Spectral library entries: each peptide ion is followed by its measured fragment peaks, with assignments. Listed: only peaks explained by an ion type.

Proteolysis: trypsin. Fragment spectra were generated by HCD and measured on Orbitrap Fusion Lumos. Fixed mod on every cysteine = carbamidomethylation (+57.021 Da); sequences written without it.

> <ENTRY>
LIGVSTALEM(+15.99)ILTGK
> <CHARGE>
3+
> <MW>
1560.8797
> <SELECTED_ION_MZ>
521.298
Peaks
199.179[10000] a2
204.133[2396] y2
227.174[2837] b2
243.133[1841] int LE
305.180[6738] y3
390.169[2795] int LEM(+15.99)
418.263[4629] y4
614.385[2444] y6-CH4SO
678.383[2058] y6
743.425[3118] y7-CH4SO
789.409[1813] y7-H2O
807.424[6768] y7
920.507[3525] y8
927.548[1768] y9-CH4SO
Confidence: almost certain

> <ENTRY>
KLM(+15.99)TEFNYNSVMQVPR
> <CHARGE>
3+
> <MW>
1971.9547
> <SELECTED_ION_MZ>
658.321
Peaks
175.118[417] y1
250.117[368] int NY-CO
255.144[1013] y2-NH3
260.105[626] int MQ
272.170[2266] y2
278.112[452] int NY
315.672[353] y5++
371.238[1246] y3
389.220[626] b3
481.286[300] y4-H2O
482.270[456] y4-NH3
499.296[3093] y4
522.245[365] b8++
613.776[835] b10-H2O++
619.308[1401] b5
622.782[480] b10++
630.336[10000] y5
702.376[280] b6-CH4SO
729.404[2834] y6
766.376[1162] b6
816.433[4539] y7
863.392[903] b7-NH3
880.418[3242] b7
912.465[436] y8-H2O
913.455[924] y8-NH3
930.477[2505] y8
979.483[379] b8-CH4SO
1026.462[320] b8-NH3
1043.481[1070] b8
1076.516[334] y9-NH3
1093.534[610] y9
1226.544[824] b10-H2O
1244.555[385] b10
Confidence: almost certain

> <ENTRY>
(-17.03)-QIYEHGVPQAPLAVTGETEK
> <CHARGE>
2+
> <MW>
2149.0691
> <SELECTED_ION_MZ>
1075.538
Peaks
195.086[329] int HG
258.143[294] y2-H2O
282.179[276] int APL
294.154[554] int HGV
297.154[366] int PQA
377.201[812] y3
381.248[271] int PLAV
388.185[279] b3
507.289[273] int PQAPL
563.264[1052] y5
578.326[511] int PQAPLA
626.290[1302] a5
654.285[2793] b5
664.311[2054] y6
683.312[312] a6
711.306[7817] b6
763.379[903] y7
782.379[3188] a7
792.363[245] b7-H2O
810.374[7461] b7
817.426[483] y16++
834.416[851] y8
1035.484[847] b9
1044.552[3125] y10
1066.537[291] parent-H2O++
1067.030[429] parent-NH3++
1106.521[1538] b10
1115.588[1290] y11
1243.647[220] y12
1316.657[334] b12
1322.688[654] y13-H2O
1340.699[10000] y13
1387.694[621] b13
1439.769[483] y14
1486.763[523] b14
1496.789[1266] y15
Confidence: almost certain

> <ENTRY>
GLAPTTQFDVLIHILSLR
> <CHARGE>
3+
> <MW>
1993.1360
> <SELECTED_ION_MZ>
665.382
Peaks
171.111[6035] b2
175.118[1610] y1
199.106[1289] int PT
242.148[1956] b3
369.732[3579] y6++
375.233[2234] y3
428.212[1589] int PTTQ
488.316[5337] y4
585.001[5386] y15+++
589.862[1019] y10++
601.399[6113] y5
663.397[3591] y11++
690.305[2141] int PTTQFD
718.916[2435] y12-NH3++
727.425[1345] y12++
727.925[1420] y12++ isotope
738.457[10000] y6
777.948[5171] y13++
828.472[3230] y14++
851.540[5723] y7
876.997[4778] y15++
964.623[5396] y8
1063.692[2213] y9
1178.717[3496] y10
1325.786[5020] y11
Confidence: almost certain

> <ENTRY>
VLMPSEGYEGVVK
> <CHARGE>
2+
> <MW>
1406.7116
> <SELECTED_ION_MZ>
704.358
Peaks
147.112[421] y1
157.096[267] int GV
185.091[591] int PS
185.164[4131] a2
213.159[6045] b2
246.180[463] y2
296.122[313] int PSE-H2O
314.133[361] int PSE
402.269[942] y4
531.311[660] y5
532.764[4958] y10++
534.217[345] int PSEGY
598.284[1231] y11++
663.258[458] int PSEGYE
694.373[296] y6
751.394[1816] y7
880.436[1519] y8
949.457[266] y9-H2O
967.467[3284] y9
1046.508[364] y10-H2O
1064.519[10000] y10
1195.558[1818] y11
Confidence: almost certain

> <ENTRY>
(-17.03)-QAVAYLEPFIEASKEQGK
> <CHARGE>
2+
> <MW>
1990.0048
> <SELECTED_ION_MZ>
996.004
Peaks
207.112[326] int AY-CO
235.107[377] int AY
243.133[692] int LE
245.127[652] int PF
249.158[765] int YL-CO
254.149[917] a3
277.153[693] int YL
282.143[3271] b3
325.185[1169] a4
332.191[383] y3
348.190[395] int AYL
353.180[10000] b4
406.195[1001] int YLE
461.233[544] y4
487.253[636] int LEPF
488.248[2251] a5
516.243[6084] b5
558.290[562] int PFIEA
589.328[807] y5
617.324[1464] y11++
629.326[1456] b6
645.322[363] int PFIEAS
676.359[1327] y6
681.846[327] y12++
747.396[1543] y7
876.437[1818] y8
989.522[1151] y9
1136.588[503] y10
1215.629[689] y11-H2O
1233.641[10000] y11
1344.674[987] y12-H2O
1362.683[2549] y12
1475.767[1743] y13
1638.828[489] y14
Confidence: almost certain